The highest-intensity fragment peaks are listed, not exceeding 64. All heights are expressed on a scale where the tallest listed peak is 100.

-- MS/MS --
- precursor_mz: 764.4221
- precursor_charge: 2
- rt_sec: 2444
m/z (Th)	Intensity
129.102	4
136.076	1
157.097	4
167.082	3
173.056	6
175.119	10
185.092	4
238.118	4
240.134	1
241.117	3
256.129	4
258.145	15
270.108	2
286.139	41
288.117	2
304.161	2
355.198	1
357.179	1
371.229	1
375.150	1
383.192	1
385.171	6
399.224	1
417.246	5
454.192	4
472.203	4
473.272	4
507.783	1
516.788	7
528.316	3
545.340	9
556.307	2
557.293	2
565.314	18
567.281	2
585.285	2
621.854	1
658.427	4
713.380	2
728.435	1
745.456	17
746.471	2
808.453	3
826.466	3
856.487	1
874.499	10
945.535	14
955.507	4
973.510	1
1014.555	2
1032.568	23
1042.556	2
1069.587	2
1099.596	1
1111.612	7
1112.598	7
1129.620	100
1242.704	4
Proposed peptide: DGLLPSAESIKLER 99%
Modified residues: none
Chemical formula: C66H114N18O23
Measured neutral mass: 1526.830 Da
Residues whose order the peaks leave open: D1-G2
Marked peaks:
175.119 → y1+
304.161 → y2+
417.246 → y3+
545.340 → y4+
658.427 → y5+
745.456 → y6+
874.499 → y7+
945.535 → y8+
473.272 → y8++
1032.568 → y9+
516.788 → y9++
1129.620 → y10+
565.314 → y10++
1242.704 → y11+
621.854 → y11++
173.056 → b2+
286.139 → b3+
399.224 → b4+
556.307 → b11++
528.316 → y4-NH3+
728.435 → y6-NH3+
856.487 → y7-H2O+
1014.555 → y9-H2O+
507.783 → y9-H2O++
1112.598 → y10-NH3+
258.145 → a3+
371.229 → a4+
157.097 → int PS-CO
167.082 → int PS-H2O
185.092 → int PS
238.118 → int PSA-H2O
256.129 → int PSA
270.108 → int SAE-H2O
288.117 → int SAE
375.150 → int SAES
385.171 → int PSAE
472.203 → int PSAES
585.285 → int PSAESI

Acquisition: The sample: run type: standard. Precursor fragmentation: HCD. Source: synthetic peptides.